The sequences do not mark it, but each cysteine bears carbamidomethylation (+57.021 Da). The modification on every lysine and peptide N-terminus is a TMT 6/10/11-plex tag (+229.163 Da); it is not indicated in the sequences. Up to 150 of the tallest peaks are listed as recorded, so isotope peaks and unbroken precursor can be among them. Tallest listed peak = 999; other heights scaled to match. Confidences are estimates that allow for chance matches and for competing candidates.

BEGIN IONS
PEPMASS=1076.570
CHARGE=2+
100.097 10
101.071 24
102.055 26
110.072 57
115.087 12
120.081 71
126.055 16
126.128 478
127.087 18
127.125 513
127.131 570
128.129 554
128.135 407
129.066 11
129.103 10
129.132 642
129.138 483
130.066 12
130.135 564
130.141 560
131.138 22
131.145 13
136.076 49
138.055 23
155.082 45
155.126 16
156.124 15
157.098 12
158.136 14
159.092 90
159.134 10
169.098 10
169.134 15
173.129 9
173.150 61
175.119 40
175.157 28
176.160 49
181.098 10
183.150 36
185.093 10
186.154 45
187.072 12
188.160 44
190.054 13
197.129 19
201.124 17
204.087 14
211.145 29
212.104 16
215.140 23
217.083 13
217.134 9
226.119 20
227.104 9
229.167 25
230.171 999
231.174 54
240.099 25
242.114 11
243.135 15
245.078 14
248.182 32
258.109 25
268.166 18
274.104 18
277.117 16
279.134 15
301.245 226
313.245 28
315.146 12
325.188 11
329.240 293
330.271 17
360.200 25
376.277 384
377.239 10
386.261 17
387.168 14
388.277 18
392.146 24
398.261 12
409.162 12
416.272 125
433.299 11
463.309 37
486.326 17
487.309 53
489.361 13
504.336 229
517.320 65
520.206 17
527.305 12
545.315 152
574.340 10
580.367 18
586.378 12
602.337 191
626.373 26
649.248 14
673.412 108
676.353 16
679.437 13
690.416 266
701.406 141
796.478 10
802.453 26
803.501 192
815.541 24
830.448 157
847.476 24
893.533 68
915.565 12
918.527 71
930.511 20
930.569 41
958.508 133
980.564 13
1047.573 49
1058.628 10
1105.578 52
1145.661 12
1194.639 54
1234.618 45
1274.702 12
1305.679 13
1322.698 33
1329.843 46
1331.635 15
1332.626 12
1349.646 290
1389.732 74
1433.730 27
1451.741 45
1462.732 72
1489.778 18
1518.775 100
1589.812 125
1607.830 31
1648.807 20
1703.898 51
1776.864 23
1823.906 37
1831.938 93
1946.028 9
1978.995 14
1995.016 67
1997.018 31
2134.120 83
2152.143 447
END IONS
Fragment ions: y1 376.277, y2 504.336, y3 690.416, y4 803.501, y5 918.527, y6 1047.573, y7 1194.639, y8 1322.698, y9 1451.741, y11 1607.830, y13 1823.906, b1 329.240, b2 416.272, b3 545.315, b4 602.337, b5 701.406, b6 830.448, b7 958.508, b8 1105.578, b9 1234.618, b10 1349.646, b11 1462.732, b12 1648.807, b13 1776.864, y2-18 486.326, y2-17 487.309, y8-17 1305.679, y9-18 1433.730, y11-18 1589.812, b2-18 398.261, b3-18 527.305, b10-18 1331.635, a1 301.245, a2 388.277, a3 517.320, a4 574.340, a5 673.412, a6 802.453, a7 930.511, precursor 2152.143, internal GV-28 129.103, internal GV 157.098, internal EG 187.072, internal SE 217.083, internal EQ-18 240.099, internal ED 245.078, internal EQ 258.109, internal SEG 274.104, internal FE 277.117, internal WQ 315.146, internal FED 392.146, internal QFED 520.206, Q immonium 101.071, E immonium 102.055, F immonium 120.081, W immonium 159.092, intact tag 230.171, reporter 126.128, reporter 127.125, reporter 127.131, reporter 128.129, reporter 128.135, reporter 129.132, reporter 129.138, reporter 130.135, reporter 130.141, reporter 131.138, reporter 131.145, intact tag 13C 231.174
Peptide matches:
1. VSEGVEQFEDIWQK (99%)
Mods: only the fixed ones
Cleavages seen: 13 of 13
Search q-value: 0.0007
Order not shown by the fragments: none

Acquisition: Biological source: Homo sapiens. Conditions of this sample: strain: iPSC line with NKX2-1 GFP and SFTPC tdTomato reporters; material: iPSC-derived alveolar epithelial type 2 cells; genotype: doxycycline-inducible KRAS G12D in AAVS1; extract: whole proteome; tmt mix: doxycycline vs vehicle. The peptides result from digestion with trypsin. The peptides were measured on Q Exactive HF-X. Multiply charged fragments may be listed at their singly charged m/z, since the data were charge-deconvoluted.